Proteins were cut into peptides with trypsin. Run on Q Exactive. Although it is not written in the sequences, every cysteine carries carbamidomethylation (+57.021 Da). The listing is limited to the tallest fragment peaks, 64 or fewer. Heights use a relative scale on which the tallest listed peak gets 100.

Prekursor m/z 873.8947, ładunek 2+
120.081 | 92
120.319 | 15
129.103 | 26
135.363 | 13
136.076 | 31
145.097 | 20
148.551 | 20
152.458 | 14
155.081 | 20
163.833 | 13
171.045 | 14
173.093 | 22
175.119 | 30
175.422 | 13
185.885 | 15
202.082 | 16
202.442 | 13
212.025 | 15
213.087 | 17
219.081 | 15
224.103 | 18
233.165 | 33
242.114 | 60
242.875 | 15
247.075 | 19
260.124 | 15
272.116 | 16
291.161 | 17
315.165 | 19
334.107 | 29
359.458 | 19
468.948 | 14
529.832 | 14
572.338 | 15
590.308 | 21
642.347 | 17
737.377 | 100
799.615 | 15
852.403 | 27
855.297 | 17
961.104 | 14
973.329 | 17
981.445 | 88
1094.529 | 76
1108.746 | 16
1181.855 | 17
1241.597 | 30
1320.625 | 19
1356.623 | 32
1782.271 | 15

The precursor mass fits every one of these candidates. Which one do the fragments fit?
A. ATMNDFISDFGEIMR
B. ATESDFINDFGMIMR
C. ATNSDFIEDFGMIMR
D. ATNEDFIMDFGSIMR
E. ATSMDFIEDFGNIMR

Answer E: ATSMDFIEDFGNIMR. b and y ions matched to peaks: 2 for A, 2 for B, 2 for C, 2 for D and 10 for E.

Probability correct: 99%
Assigned peaks: y6 = 737.377 | immonium F = 120.081 | y8 = 981.445 | y9 = 1094.529 | b3-H2O = 242.114 | y11 = 1356.623 | y10 = 1241.597 | y1 = 175.119 | internal-SMD = 334.107 | y7 = 852.403 | b2 = 173.093 | y5 = 590.308 | b2-H2O = 155.081 | a2 = 145.097 | internal-MD = 247.075 | internal-SM = 219.081 | b3 = 260.124